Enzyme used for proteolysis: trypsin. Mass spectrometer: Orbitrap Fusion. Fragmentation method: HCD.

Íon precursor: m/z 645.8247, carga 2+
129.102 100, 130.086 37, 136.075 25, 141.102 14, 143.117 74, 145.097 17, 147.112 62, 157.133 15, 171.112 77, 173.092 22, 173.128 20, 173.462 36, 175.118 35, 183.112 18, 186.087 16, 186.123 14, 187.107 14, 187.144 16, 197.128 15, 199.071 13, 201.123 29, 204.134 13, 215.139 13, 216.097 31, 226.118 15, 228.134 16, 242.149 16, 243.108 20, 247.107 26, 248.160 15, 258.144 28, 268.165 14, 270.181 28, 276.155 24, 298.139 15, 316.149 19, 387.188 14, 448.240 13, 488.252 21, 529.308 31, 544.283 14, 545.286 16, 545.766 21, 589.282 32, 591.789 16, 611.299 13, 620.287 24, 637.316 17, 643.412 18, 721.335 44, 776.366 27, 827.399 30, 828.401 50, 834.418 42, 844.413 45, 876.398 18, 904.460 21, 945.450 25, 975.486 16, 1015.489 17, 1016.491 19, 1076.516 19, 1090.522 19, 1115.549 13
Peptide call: LSDAKEEEIEK
ID confidence: 99%
PTMs: none; Formula: C54H91N13O23; Theoretical neutral mass: 1289.6351 Da; Precursor error: -0.2 ppm; Bonds covered: 7 of 10; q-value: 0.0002; Order not shown by the fragments: E6-I9
Annotation:
- 129.102: y1-18
- 130.086: y1-17
- 147.112: y1
- 173.128: a2
- 183.112: b2-18
- 201.123: b2
- 258.144: b5(2+)
- 276.155: y2
- 298.139: b3-18
- 316.149: b3
- 387.188: b4
- 488.252: y8(2+)
- 545.766: y9(2+)
- 589.282: y10(2+)
- 637.316: precursor-17(2+)
- 776.366: y6
- 904.460: y7
- 1015.489: b9
- 1016.491: b9 13C
- 1090.522: y9